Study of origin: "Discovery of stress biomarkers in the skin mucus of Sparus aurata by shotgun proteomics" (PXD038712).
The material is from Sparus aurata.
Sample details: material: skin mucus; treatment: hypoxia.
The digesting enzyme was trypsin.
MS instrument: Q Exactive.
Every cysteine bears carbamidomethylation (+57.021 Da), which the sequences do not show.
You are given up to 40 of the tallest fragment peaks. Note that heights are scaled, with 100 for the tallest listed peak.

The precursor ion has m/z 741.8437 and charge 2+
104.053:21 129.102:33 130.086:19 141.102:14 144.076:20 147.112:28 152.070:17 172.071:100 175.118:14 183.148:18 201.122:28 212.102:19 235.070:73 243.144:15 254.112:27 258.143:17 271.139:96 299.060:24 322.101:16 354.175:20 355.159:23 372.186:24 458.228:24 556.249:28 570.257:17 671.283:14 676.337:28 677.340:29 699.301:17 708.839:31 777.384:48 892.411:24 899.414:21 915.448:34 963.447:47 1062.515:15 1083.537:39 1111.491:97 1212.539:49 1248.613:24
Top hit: NGVTPDSIEEMYK, probability 65%; or NGVTPDTVEEMYK, probability 20%
The fragments do not clearly separate these candidates.
Precursor neutral mass: 1481.673 Da
Ion assignments for the first candidate:
104.053 21 M immonium
129.102 33 y1-H2O
130.086 19 y1-NH3
141.102 14 ?
144.076 20 a2
147.112 28 y1
152.070 17 ?
172.071 100 b2
175.118 14 ?
183.148 18 ?
201.122 28 int(VT)
212.102 19 ?
235.070 73 ?
243.144 15 a3
254.112 27 b3-NH3
258.143 17 int(GVT)
271.139 96 b3
299.060 24 ?
322.101 16 ?
354.175 20 b4-H2O
355.159 23 b4-NH3
372.186 24 b4
458.228 24 ?
556.249 28 y9^2+
570.257 17 y4
671.283 14 int(PDSIEE)
676.337 28 ?
677.340 29 ?
699.301 17 y5
708.839 31 ?
777.384 48 ?
892.411 24 ?
899.414 21 y7
915.448 34 ?
963.447 47 ?
1062.515 15 ?
1083.537 39 ?
1111.491 97 y9
1212.539 49 y10
1248.613 24 ?